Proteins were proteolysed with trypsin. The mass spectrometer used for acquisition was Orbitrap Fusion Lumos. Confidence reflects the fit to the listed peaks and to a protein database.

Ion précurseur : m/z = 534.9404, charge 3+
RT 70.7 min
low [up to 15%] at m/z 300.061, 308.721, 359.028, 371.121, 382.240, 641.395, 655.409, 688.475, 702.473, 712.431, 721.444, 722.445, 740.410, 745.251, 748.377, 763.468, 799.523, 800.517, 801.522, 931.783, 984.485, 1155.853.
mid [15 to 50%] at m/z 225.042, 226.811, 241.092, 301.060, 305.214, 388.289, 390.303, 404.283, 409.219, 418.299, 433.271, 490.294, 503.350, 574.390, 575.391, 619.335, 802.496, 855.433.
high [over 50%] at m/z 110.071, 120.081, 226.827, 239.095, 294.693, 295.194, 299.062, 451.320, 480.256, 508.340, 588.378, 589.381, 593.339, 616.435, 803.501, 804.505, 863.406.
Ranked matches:
* [+304.2071]-QGEEDFLAFSR (prob. 0.99)
Mods: a TMTpro tag on the N-terminus; Mass error: -1.0 ppm; Intensity explained: 26%; Cleavages seen: 8 of 10; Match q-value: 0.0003; Order taken from the database: F9-R11
Peak assignments: 480.26: y4 | 120.08: imm F | 863.41: b5 | 593.34: y5 | 305.21: tag ion | 619.34: b3 | 490.29: b2 | 409.22: y3 | 433.27: b1 | 855.43: y7 | 740.41: y6 | 748.38: b4 | 984.49: y8